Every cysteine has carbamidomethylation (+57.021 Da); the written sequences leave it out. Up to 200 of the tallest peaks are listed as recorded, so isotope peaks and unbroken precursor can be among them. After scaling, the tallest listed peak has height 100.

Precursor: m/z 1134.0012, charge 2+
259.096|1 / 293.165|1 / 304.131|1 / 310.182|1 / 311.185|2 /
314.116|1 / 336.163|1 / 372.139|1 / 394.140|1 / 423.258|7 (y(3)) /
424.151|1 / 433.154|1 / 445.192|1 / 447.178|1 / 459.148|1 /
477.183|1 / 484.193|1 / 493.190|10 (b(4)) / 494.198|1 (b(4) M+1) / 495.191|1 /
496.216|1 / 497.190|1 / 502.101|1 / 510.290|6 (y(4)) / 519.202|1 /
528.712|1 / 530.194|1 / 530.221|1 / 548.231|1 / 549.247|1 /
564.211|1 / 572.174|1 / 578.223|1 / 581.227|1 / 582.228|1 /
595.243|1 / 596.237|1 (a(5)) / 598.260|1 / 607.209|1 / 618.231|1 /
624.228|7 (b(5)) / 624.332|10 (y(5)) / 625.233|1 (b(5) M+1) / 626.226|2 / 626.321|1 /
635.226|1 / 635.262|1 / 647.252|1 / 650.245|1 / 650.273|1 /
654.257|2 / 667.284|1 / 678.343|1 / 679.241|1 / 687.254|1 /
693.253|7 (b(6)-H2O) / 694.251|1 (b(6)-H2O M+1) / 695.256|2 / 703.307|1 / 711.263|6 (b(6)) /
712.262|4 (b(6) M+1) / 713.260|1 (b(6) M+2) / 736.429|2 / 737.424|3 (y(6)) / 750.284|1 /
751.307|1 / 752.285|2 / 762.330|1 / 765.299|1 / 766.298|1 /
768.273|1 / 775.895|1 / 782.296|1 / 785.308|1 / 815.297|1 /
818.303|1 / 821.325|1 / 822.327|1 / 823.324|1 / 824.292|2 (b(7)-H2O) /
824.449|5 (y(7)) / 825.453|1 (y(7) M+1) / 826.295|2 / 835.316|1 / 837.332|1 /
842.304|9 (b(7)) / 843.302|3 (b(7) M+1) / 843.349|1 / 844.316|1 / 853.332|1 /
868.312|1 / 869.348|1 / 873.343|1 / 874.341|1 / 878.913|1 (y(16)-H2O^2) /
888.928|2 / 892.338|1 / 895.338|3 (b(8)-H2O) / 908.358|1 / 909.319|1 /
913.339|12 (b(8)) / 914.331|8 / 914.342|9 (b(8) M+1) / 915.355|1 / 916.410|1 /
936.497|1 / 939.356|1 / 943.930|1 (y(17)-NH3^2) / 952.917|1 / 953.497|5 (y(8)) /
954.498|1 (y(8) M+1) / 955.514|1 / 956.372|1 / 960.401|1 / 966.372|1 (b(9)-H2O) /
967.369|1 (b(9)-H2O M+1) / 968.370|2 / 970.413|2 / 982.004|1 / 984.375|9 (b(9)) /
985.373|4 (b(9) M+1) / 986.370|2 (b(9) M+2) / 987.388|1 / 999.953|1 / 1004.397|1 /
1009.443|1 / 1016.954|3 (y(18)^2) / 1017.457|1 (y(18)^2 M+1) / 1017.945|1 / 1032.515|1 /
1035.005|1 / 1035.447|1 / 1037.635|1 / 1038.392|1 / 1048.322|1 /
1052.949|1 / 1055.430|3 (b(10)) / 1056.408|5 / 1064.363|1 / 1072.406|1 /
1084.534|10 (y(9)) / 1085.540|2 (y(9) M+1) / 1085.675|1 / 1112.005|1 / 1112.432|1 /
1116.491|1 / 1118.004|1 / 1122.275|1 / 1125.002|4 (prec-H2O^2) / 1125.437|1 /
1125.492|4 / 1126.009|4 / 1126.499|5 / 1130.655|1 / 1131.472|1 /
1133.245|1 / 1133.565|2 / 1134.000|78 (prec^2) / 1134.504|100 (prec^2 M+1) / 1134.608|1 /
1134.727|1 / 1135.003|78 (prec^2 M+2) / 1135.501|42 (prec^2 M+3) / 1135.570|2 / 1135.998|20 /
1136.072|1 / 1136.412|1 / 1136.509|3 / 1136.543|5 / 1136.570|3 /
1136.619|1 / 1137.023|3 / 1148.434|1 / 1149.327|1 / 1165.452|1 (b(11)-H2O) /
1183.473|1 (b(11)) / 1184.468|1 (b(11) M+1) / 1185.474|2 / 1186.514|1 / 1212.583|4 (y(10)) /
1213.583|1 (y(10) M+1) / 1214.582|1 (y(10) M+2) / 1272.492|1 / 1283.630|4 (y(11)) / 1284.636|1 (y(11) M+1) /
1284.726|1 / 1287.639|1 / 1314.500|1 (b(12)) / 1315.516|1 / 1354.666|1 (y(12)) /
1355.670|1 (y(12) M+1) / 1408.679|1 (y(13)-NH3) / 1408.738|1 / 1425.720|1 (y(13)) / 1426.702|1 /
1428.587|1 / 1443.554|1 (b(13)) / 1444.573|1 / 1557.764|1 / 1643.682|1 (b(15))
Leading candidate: YAEEMSMAAAQMESLNSLYK
Confidence in the match: firm
Could also be: n/a
Chemical formula: C96H151N23O34S3 | Calculated monoisotopic mass: 2265.9956 Da | Bonds covered: 15 of 19 | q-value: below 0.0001 | Observed mass: 2265.988 Da | Order not shown by the fragments: Y1-A2, L18-K20

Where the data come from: organism=Flavobacterium sp. F52. The sample: material: whole cells; medium: minimal A medium with glucose. Proteolytic enzyme: trypsin. The spectra were recorded on Orbitrap Fusion.